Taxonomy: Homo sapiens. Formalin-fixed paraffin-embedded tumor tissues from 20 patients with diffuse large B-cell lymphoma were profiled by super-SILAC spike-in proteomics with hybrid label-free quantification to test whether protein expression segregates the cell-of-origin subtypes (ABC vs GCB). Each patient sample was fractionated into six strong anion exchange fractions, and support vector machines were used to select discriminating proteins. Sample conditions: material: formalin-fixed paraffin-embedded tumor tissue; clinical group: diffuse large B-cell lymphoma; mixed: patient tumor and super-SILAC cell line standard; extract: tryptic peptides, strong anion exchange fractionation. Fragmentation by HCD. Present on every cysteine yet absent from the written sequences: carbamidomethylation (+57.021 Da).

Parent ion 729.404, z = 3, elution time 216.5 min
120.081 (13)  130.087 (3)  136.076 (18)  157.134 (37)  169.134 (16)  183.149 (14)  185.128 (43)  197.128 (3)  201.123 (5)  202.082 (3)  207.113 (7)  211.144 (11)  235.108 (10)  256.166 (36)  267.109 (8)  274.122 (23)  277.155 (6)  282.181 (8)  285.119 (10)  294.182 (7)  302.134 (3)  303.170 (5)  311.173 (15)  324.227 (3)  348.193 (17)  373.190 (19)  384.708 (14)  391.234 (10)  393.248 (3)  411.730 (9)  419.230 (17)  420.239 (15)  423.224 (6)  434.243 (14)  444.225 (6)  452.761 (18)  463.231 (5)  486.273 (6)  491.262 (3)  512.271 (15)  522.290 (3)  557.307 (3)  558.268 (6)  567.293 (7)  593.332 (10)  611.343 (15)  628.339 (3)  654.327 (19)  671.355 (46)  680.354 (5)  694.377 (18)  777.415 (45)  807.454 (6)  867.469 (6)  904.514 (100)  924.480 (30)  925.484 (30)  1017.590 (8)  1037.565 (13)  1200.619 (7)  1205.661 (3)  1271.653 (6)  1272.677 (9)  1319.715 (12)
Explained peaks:
| m/z | ion |
|---|---|
| 904.51 | y8+ |
| 671.36 | b6+ |
| 274.12 | b2+ |
| 373.19 | b3+ |
| 654.33 | b6-NH3+ |
| 452.76 | y8++ |
| 694.38 | y6+ |
| 512.27 | int(PITAE) |
| 611.34 | int(PITAEV) |
| 311.17 | int(NPV) |
| 120.08 | imm(F) |
| 1319.72 | y12+ |
| 593.33 | y5+ |
| 1017.59 | y9+ |
| 294.18 | y2+ |
| 486.27 | b4+ |
| 867.47 | b8+ |
| 807.45 | y7+ |
| 444.23 | int(CVIA) |
| 277.16 | y2-NH3+ |
| 197.13 | y3++ |
| 557.31 | b5+ |
| 522.29 | y4+ |
| 130.09 | y1-NH3+ |
| 302.13 | int(TAE) |
| 393.25 | y3+ |
| 324.23 | int(IPI) |
| 1205.66 | y11+ |
Call: ICVIANPVNSTIPITAEVFK
Match confidence: very strong, 99%
Formula: C99H164N24O29S
Explained intensity: 44%
Cleavages seen: 15 of 19
Source protein: Malate dehydrogenase, mitochondrial (MDH2, P40926)
Residues: 137-156
Species: Homo sapiens
Neutral mass: 2185.190 Da